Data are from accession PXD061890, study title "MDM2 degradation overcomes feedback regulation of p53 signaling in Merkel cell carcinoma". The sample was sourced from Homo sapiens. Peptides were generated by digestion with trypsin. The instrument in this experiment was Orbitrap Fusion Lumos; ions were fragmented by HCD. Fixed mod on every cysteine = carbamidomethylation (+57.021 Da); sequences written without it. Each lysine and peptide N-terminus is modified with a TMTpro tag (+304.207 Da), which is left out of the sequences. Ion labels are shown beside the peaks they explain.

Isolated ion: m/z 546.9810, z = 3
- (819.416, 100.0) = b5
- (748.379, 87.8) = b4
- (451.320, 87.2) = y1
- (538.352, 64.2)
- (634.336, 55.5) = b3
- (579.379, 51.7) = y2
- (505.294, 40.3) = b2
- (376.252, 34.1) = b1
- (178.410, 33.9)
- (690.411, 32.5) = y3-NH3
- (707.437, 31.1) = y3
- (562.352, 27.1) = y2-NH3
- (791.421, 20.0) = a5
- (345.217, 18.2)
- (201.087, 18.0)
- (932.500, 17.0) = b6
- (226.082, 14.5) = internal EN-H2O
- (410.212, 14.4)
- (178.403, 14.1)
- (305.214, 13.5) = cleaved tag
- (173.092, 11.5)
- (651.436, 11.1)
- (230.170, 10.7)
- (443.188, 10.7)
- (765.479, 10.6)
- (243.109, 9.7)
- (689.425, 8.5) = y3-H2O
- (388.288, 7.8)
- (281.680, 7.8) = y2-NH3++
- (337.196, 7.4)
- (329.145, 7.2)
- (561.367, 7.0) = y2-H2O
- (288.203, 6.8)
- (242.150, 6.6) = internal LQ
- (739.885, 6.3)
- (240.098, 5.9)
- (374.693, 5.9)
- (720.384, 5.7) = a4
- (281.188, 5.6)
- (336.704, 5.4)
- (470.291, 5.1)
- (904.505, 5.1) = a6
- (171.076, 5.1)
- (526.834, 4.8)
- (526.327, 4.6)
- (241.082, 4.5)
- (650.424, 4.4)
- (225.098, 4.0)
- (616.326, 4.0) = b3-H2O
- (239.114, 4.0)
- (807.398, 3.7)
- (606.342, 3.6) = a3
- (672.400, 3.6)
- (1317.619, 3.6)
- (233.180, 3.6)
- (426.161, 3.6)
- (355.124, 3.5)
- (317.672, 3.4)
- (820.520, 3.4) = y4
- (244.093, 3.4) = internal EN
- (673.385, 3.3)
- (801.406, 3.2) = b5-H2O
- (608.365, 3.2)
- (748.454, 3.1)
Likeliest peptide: AEENALQQK
ID confidence: 0.99
Modified residues: only the fixed ones | Molecular formula: C58[13C]14H121N15[15N]4O23 | Theoretical neutral mass: 1637.9234 Da | Explained intensity: 65% | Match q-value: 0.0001 | Source protein: Desmoplakin (DSP, P15924) | Location: 1270-1278 | Protein's organism: Homo sapiens | Precursor neutral mass: 1637.921 Da | Order not fixed by the main ion series: none